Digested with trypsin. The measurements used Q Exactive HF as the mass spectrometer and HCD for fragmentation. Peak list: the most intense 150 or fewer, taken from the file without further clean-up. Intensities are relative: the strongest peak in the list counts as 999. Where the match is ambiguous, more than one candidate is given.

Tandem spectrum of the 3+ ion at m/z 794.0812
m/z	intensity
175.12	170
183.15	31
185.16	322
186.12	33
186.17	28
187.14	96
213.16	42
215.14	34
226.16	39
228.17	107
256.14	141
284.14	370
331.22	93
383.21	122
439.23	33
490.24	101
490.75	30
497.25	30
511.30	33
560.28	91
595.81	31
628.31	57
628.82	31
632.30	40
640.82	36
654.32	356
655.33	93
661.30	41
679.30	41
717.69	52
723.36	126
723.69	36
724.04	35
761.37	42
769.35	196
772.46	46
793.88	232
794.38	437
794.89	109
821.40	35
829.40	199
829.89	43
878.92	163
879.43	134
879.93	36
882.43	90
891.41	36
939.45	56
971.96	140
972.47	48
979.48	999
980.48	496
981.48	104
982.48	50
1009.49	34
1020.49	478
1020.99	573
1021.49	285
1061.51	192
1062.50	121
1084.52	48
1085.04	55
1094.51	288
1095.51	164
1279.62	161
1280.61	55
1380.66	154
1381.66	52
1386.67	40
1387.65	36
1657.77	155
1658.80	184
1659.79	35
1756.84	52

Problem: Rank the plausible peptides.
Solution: LVKPWVGGYTGKDPMDNIYVK
P(correct): 0.99

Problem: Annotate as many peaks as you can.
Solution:
979.48 y8
1020.99 y18 2+ 13C
980.48 y8 13C
1020.49 y18 2+
284.14 PW internal
185.16 a2
1094.51 y9
1021.49 y18 2+ 13C2
829.40 y15 2+
1095.51 y9 13C
878.92 y16 2+
1279.62 y11
1657.77 y15
1380.66 y12
256.14 PW-CO internal
971.96 y17 2+
879.43 y16 2+ 13C
723.36 y19 3+
383.21 PWV internal
228.17 y2-H2O
981.48 y8 13C2
490.24 y8 2+
882.43 y7
1756.84 y16
1381.66 y12 13C
982.48 y8 13C3
1084.52 y19 2+
972.47 y17 2+ 13C
213.16 b2
226.16 KP internal
879.93 y16 2+ 13C2
186.12 GK internal
490.75 y8 2+ 13C
186.17 a2 13C